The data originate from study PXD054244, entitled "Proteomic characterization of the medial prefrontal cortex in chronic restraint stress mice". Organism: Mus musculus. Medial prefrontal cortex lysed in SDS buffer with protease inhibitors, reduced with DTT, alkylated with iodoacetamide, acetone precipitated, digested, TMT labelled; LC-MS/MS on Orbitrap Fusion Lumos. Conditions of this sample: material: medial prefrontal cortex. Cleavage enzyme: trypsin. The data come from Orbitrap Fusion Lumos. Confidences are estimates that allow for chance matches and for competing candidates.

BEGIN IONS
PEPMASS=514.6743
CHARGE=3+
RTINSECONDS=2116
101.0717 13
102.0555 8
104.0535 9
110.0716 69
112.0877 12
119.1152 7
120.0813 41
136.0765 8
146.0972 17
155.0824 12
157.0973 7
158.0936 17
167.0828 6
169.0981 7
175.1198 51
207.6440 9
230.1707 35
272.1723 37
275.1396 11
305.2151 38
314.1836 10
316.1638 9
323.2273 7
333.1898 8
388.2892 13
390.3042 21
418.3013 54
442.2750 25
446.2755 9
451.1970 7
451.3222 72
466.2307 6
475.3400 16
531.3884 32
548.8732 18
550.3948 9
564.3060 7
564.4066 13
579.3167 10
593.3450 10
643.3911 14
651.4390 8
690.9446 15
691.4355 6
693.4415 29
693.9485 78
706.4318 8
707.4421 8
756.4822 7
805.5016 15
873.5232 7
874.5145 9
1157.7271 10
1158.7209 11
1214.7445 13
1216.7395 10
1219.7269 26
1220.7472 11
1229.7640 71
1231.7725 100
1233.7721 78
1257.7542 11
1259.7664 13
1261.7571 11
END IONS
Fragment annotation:
ion	m/z
y1 +R	175.1198
y3 +TG	333.1898
y4 +I	446.2755
y5 +F	593.3450
y6 +I	706.4318
y7 +V	805.5016
b3(2+) +(+304.21)-K(+304.21)VI	475.3400
b4(2+) +F	548.8732
y1-NH3	158.0936
y3-NH3	316.1638
imm. R-NH3	112.0877
imm. F	120.0813
tag ion	305.2151
Best hit: (+304.21)-K(+304.21)VIFITGR - 99%
Modifications: a TMTpro tag on the N-terminus and a TMTpro tag on K1 | Elemental formula: C60[13C]14H126N14[15N]4O16 | Calculated mass: 1540.9950 Da | Matched intensity: 19% | Bond coverage: 6 of 7 | Residues the ladder does not order: T6-G7